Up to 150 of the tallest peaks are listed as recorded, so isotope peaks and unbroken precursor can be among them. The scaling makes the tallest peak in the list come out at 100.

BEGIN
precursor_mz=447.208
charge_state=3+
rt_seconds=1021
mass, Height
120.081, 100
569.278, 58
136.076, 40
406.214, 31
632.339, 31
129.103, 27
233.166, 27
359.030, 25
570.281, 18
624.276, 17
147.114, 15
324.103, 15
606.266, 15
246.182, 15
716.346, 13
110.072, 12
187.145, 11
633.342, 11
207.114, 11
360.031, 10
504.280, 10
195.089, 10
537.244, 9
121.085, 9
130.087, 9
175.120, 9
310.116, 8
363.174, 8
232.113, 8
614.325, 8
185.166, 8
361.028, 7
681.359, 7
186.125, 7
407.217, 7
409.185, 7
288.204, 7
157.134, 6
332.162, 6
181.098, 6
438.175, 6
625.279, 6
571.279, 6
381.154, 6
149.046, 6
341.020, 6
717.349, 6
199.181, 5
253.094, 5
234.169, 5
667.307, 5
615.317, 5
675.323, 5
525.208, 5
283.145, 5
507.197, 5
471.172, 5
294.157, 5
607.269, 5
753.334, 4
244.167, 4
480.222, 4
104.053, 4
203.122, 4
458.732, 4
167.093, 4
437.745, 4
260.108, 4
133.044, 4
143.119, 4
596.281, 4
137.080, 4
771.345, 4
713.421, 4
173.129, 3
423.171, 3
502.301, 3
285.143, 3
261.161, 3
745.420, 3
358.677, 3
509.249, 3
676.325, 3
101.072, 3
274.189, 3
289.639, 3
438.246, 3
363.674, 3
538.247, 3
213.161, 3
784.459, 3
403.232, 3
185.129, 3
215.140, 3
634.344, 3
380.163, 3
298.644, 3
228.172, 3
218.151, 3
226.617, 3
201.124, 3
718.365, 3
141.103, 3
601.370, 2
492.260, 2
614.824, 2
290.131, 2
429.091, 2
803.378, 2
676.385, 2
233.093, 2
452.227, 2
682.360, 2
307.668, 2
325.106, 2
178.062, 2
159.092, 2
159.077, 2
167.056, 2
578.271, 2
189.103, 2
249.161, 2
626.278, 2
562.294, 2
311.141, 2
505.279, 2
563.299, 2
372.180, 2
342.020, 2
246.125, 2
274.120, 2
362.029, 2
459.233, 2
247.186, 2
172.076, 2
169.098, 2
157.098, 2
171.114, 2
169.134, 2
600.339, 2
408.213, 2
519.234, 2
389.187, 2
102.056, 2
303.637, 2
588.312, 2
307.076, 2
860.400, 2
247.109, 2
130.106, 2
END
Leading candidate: VGHDAGSFYC(+57.02)VK
Confidence in the match: 99%
Molecular formula: C59H86N16O18S | Calculated mass: 1338.6027 Da | Matched intensity: 56% | Cleavages seen: 10 of 11 | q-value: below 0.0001 | Observed mass: 1338.602 Da | Residues whose order the peaks leave open: V1-G2
Peaks accounted for: immonium H (110.072), immonium F (120.081), immonium F iso1 (121.085), a2 (129.103), y1-NH3 (130.087), a2 iso1 (130.106), immonium C(cam) (133.044), immonium Y (136.076), immonium Y iso1 (137.080), y1 (147.114), b2 (157.098), internal-GH-CO (167.093), internal-GH (195.089), y2-H2O (228.172), internal-C(+57.02)V-CO (232.113), y2 (246.182), y2 iso1 (247.186), internal-HD (253.094), internal-C(+57.02)V (260.108), internal-FY-CO (283.145), y4++ (285.143), b3 (294.157), b7-H2O++ (303.637), internal-GHD (310.116), internal-FY (311.141), internal-YC(+57.02) (324.103), internal-YC(+57.02) iso1 (325.106), y5++ (358.677), internal-GHDA (381.154), y3-NH3 (389.187), y3 (406.214), y3 iso1 (407.217), b4 (409.185), internal-YC(+57.02)V (423.171), a5 (452.227), internal-FYC(+57.02) (471.172), b5 (480.222), a6 (509.249), b6-H2O (519.234), b6 (537.244), b6 iso1 (538.247), y4 (569.278), y4 iso1 (570.281), y4 iso2 (571.279), a7 (596.281), b7-H2O (606.266), b7-H2O iso1 (607.269), b7 (624.276), b7 iso1 (625.279), b7 iso2 (626.278), y5 (716.346), y5 iso1 (717.349), b8-H2O (753.334), b8 (771.345), y6 (803.378), y7 (860.400)

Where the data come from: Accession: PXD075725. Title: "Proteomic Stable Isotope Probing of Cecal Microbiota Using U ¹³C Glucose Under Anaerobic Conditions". Recorded for this sample: organism: mouse cecal microbiota; treatment: 100% U-13C glucose labelling; medium: deoxygenated M9 medium with 0.3 g/L sodium thioglycolate; setting: anaerobic incubation. Proteins were cut into peptides with trypsin. Mass spectrometer: Orbitrap Fusion Lumos. Fragmentation method: HCD.